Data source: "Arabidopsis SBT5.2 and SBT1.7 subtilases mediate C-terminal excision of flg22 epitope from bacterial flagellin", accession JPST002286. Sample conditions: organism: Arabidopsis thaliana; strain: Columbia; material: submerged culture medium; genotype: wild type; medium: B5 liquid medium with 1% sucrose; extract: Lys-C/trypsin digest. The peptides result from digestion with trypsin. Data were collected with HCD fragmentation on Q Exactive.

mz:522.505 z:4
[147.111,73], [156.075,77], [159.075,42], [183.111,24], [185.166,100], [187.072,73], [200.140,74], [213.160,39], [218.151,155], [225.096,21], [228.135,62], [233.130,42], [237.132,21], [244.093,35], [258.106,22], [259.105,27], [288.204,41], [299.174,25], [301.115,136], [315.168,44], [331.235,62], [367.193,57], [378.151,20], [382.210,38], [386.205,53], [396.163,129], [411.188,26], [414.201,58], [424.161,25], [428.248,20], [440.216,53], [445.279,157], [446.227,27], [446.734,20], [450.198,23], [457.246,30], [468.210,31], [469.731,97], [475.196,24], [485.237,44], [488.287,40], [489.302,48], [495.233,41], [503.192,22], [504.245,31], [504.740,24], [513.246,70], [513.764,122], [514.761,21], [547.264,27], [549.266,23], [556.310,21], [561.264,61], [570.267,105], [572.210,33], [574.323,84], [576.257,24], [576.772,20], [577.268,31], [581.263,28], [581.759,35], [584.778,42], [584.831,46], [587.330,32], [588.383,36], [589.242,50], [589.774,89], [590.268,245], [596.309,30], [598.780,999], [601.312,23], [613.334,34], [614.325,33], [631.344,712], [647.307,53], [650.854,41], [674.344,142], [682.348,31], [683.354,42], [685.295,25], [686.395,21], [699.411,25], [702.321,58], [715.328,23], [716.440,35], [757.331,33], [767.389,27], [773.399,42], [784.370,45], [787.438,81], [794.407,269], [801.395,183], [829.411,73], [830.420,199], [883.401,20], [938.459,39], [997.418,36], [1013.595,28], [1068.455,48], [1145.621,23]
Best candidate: KADC(cam)NLVHSNGPYGENLAK
Match confidence: 0.99
Chemical formula: C88H139N27O30S | Calculated mass: 2085.9902 Da | Intensity explained: 66% | Bond coverage: 17 of 18 | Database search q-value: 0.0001
Peak identities:
147.11 y1
183.11 b2-NH3
185.17 int(LV-CO)
187.07 int(AD)
200.14 b2
213.16 int(LV)
218.15 y2
228.14 int(NL)
244.09 int(EN)
259.11 int(SNG)
299.17 int(NLA)
301.12 int(GEN)
315.17 b3
331.24 y3
396.16 int(HSNG)
414.20 int(GENL)
428.25 y4-NH3
445.28 y4
469.73 b8++
475.20 b4
503.19 int(DC(cam)NL)
504.25 b9-H2O++
513.25 b9++
556.31 y5-H2O
561.26 b10-H2O++
570.27 b10++
572.21 b5-NH3
574.32 y5
589.24 b5
589.77 b11-H2O++
590.27 b11-NH3++
598.78 b11++
613.33 y6-H2O
631.34 y6
647.31 b12++
685.30 b6-NH3
702.32 b6
773.40 a7
784.37 b7-NH3
794.41 y7
801.40 b7
938.46 b8